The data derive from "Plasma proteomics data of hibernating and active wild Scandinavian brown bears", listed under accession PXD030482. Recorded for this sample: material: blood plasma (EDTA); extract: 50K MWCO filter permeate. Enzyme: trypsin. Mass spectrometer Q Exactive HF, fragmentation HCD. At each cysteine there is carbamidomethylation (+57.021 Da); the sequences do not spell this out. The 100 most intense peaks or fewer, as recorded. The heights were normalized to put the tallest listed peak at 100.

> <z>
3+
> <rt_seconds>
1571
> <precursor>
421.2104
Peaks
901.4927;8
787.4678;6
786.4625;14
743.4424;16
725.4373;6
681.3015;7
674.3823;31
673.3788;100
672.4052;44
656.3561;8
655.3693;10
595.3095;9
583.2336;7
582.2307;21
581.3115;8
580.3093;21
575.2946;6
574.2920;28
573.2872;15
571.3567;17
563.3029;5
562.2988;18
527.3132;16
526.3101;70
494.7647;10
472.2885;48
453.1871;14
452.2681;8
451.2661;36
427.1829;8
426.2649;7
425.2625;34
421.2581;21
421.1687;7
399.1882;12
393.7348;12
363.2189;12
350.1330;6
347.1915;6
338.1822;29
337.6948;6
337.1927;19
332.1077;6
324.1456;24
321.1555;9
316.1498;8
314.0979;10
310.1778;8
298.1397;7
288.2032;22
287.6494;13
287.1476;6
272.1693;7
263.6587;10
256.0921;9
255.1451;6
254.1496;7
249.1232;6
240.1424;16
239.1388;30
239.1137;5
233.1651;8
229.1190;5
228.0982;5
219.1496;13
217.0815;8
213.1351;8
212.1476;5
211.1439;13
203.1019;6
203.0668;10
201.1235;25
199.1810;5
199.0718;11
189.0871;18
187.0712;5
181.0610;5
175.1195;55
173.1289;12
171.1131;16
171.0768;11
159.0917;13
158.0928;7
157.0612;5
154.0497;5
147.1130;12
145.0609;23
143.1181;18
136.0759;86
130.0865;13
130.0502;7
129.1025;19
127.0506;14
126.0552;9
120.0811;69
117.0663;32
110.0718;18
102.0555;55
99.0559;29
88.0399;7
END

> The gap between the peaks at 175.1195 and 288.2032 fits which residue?
The match is leucine or isoleucine (L/I): gap 113.0837, residue mass 113.0841.

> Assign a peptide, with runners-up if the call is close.
GSESDIFTHLR
Confidence: confident

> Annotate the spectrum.
88.0399 (imm. D); 102.0555 (imm. E); 110.0718 (imm. H); 117.0663 (a2); 120.0811 (imm. F); 127.0506 (b2-H2O); 145.0609 (b2); 158.0928 (y1-NH3); 175.1195 (y1); 213.1351 (y3++); 255.1451 (y4-NH3++); 256.0921 (b3-H2O); 263.6587 (y4++); 288.2032 (y2); 298.1397 (internal SDI-H2O); 314.0979 (internal ESD-H2O); 316.1498 (internal SDI); 332.1077 (internal ESD); 337.1927 (y5++); 337.6948 (y5++ isotope); 393.7348 (y6++); 425.2625 (y3); 426.2649 (y3 isotope); 494.7647 (y8++); 526.3101 (y4); 527.3132 (y4 isotope); 655.3693 (y5-H2O); 656.3561 (y5-NH3); 673.3788 (y5); 674.3823 (y5 isotope); 786.4625 (y6); 787.4678 (y6 isotope); 901.4927 (y7)

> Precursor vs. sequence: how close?
The calculated m/z equals 421.2106; accordingly, the error equals -0.4 ppm.

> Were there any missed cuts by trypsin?
No missed cleavages.

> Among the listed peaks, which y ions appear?
y1, y2, y3, y4, y5, y6, y7 and y8.

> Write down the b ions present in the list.
b2.